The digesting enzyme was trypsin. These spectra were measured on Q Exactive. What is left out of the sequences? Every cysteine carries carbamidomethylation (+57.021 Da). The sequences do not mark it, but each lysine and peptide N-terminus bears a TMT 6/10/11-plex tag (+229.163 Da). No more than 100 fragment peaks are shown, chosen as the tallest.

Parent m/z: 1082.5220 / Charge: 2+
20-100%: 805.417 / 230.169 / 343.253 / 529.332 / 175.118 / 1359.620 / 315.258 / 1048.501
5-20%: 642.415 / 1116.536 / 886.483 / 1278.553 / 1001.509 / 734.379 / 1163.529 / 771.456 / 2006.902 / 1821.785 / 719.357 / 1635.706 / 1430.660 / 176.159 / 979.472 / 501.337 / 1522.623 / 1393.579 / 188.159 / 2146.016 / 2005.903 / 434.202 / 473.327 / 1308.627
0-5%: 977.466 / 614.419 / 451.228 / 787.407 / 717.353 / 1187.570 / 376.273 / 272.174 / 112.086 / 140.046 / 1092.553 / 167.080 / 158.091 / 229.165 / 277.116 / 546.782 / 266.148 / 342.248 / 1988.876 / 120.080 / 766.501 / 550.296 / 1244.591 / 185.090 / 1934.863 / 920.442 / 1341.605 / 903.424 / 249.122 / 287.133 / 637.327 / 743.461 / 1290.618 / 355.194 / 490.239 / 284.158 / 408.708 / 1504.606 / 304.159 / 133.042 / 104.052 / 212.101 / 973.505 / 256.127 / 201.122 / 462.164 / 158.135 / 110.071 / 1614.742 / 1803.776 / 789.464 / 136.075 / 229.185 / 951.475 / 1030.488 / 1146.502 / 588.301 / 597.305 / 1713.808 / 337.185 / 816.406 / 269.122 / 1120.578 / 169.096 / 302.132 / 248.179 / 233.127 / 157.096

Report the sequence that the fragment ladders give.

Since the precursor at m/z 1082.5220 has charge 2+, its neutral mass is 2163.029 Da.

y ions in order from the C-terminus, measured from water plus a proton (19.018):
y1 175.118: +156.100 = R
y2 304.159: +129.041 = E
y3 451.228: +147.069 = F
y4 550.296: +99.068 = V
y5 637.327: +87.031 = S
y6 734.379: +97.052 = P
y7 805.417: +71.038 = A
y8 920.442: +115.025 = D
y9 977.466: +57.024 = G
y10 1048.501: +71.035 = A
y11 1163.529: +115.028 = D
y12 1278.553: +115.024 = D
y13 1393.579: +115.026 = D
y14 1522.623: +129.044 = E
y15 1635.706: +113.083 = L/I
y16 1821.785: +186.079 = W
The gap from the last y ion to the whole peptide (MH+) is 342.25, which corresponds to L/I with the terminal +229.16

Beginning at a proton (1.007), read the b ions from the N-terminus:
b1 343.253: +342.246 = L/I with the terminal +229.16
b2 529.332: +186.079 = W
b3 642.415: +113.083 = L/I
b4 771.456: +129.041 = E
b5 886.483: +115.027 = D
b6 1001.509: +115.026 = D
b7 1116.536: +115.027 = D
b8 1187.570: +71.034 = A
b9 1244.591: +57.021 = G
b10 1359.620: +115.029 = D
b11 1430.660: +71.040 = A
b13 1614.742: +184.082 = a mass that would fit P + S
b14 1713.808: +99.066 = V
Last b -> MH+ - H2O (whole peptide): 432.22 = a gap, left open

LWLEDDDAGDAPSVFER, calculated mass 2163.032 Da, is the peptide that was matched. Telling L from I takes more than these masses.

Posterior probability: 99%
Matched peaks: 175.118: y1 +R | 304.159: y2 +E | 451.228: y3 +F | 550.296: y4 +V | 637.327: y5 +S | 734.379: y6 +P | 805.417: y7 +A | 920.442: y8 +D | 977.466: y9 +G | 1048.501: y10 +A | 1163.529: y11 +D | 1278.553: y12 +D | 1393.579: y13 +D | 1522.623: y14 +E | 1635.706: y15 +L | 1821.785: y16 +W | 343.253: b1 +L | 529.332: b2 +W | 642.415: b3 +L | 771.456: b4 +E | 886.483: b5 +D | 1001.509: b6 +D | 1116.536: b7 +D | 1187.570: b8 +A | 1244.591: b9 +G | 1359.620: b10 +D | 1430.660: b11 +A | 1614.742: b13 +PS | 1713.808: b14 +V | 158.091: y1-NH3 | 287.133: y2-NH3 | 434.202: y3-NH3 | 717.353: y6-NH3 | 787.407: y7-H2O | 903.424: y8-NH3 | 1030.488: y10-H2O | 1146.502: y11-NH3 | 1504.606: y14-H2O | 1803.776: y16-H2O | 1341.605: b10-H2O | 315.258: a1 | 501.337: a2 | 614.419: a3 | 743.461: a4 | 157.096: int. PS-CO | 167.080: int. PS-H2O | 169.096: int. AP | 185.090: int. PS | 249.122: int. FE-CO | 256.127: int. APS | 266.148: int. PSV-H2O | 277.116: int. FE | 284.158: int. PSV | 355.194: int. APSV | 112.086: immonium R-NH3 | 120.080: immonium F | 230.169: whole tag